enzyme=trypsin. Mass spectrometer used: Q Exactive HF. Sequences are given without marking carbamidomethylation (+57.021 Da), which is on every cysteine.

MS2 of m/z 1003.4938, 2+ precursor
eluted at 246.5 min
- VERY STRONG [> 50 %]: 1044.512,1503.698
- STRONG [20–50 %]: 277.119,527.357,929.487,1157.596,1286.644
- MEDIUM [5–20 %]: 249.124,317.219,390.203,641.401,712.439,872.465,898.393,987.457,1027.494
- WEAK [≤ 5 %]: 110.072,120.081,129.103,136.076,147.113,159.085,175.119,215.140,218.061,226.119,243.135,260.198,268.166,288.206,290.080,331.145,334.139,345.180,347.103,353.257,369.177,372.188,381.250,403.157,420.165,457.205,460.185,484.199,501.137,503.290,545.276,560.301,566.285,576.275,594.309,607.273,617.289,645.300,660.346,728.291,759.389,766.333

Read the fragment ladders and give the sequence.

From precursor m/z 1003.4938 and charge 2+, the neutral mass comes to 2004.973 Da.

y ions in order from the C-terminus, measured from water plus a proton (19.018):
y1 147.113: +128.095 = K
y2 260.198: +113.085 = L/I
y3 317.219: +57.021 = G
y5 527.357: +210.138 = possibly L/I + P
y6 641.401: +114.044 = N
y7 712.439: +71.038 = A
y8 872.465: +160.026 = C(+57.02)
y9 929.487: +57.022 = G
y10 1044.512: +115.025 = tentatively D
y11 1157.596: +113.084 = L/I
y12 1286.644: +129.048 = E
y14 1503.698: +217.054 = possibly C(+57.02) + G
The whole peptide (MH+) lies 502.28 above the last y ion, matching an open gap

b ladder, starting at 1.007 for a proton, read from the N-terminus:
b2 277.119: +276.112 = possibly E + F
b3 390.203: +113.084 = L/I
b4 503.290: +113.087 = L/I
b5 560.301: +57.011 = G

From b 560.301, y 1286.644 and the neutral mass: 160.04 = C(+57.02)

Result: [276.112 Da]LLGCEL[115.025 Da]GCAN[210.138 Da]GLK, incomplete where a mass is shown. L = Leu or Ile.

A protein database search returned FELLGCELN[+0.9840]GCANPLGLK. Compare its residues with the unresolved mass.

276.112: FE, 276.111 by calculation
115.025: N[+0.9840], 115.027 by calculation
210.138: PL, 210.137 by calculation
Whole peptide: calculated 2004.965 Da, measured 2004.973.

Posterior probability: 0.99
Fragment annotation: 147.113 y1 | 260.198 y2 | 317.219 y3 | 527.357 y5 | 641.401 y6 | 712.439 y7 | 872.465 y8 | 929.487 y9 | 1044.512 y10 | 1157.596 y11 | 1286.644 y12 | 1503.698 y14 | 277.119 b2 | 390.203 b3 | 503.290 b4 | 560.301 b5 | 129.103 y1-H2O | 1027.494 y10-NH3 | 372.188 b3-H2O | 249.124 a2 | 215.140 EL-CO internal | 218.061 GC internal | 243.135 EL internal | 268.166 PLG internal | 290.080 CE internal | 331.145 LGC internal | 347.103 GCE internal | 381.250 PLGL internal | 460.185 LGCE internal | 120.081 immonium F